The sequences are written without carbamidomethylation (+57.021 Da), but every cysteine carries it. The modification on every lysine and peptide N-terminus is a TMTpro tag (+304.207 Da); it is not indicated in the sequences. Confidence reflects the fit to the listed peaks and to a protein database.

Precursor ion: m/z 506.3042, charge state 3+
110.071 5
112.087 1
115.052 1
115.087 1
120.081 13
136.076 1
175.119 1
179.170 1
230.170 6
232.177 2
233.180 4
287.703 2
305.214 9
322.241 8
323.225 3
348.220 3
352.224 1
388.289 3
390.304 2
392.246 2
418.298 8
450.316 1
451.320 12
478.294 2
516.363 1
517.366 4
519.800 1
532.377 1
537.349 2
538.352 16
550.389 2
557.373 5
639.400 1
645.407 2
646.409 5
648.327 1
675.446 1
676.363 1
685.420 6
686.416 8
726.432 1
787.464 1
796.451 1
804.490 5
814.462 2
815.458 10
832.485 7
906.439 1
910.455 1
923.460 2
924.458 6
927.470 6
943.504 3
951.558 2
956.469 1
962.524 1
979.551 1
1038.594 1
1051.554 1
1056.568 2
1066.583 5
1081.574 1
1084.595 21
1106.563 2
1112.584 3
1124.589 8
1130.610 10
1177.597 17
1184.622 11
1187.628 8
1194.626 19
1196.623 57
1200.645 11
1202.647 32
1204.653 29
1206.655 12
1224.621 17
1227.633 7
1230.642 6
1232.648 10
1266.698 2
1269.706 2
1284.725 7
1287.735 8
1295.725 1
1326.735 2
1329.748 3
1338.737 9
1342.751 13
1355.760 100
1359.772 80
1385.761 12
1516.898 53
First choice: LREEFSK (very likely)
PTMs: only the fixed ones | Chemical formula: C56[13C]14H115N13[15N]4O19 | Error: +0.1 ppm | Backbone bonds with an ion: 6 of 6 | From protein: Protein MON2 homolog (Mon2, D3ZCG3) | Taxon: Rattus norvegicus | Measured neutral mass: 1515.891 Da
Annotation: 451.32 is y1, 538.35 is y2, 685.42 is y3, 814.46 is y4, 943.50 is y5, 418.30 is b1, 287.70 is b2(2+), 352.22 is b3(2+), 832.49 is b4, 979.55 is b5, 1066.58 is b6, 796.45 is y4-H2O, 557.37 is b2-NH3, 686.42 is b3-NH3, 815.46 is b4-NH3, 962.52 is b5-NH3, 390.30 is a1, 675.45 is a3, 804.49 is a4, 951.56 is a5, 1038.59 is a6, 1516.90 is p, 112.09 is R-NH3 immonium, 120.08 is F immonium, 305.21 is cleaved tag

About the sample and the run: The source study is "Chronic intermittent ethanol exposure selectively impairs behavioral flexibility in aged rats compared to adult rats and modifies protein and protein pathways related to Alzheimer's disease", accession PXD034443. The biological material was derived from Rattus norvegicus. Recorded for this sample: material: hippocampus; time: aged (70 weeks old at start); tmt mix: ethanol gavage and water gavage rats; fraction: 4. Proteins were cut into peptides with trypsin. What were the spectra measured on? Q Exactive HF.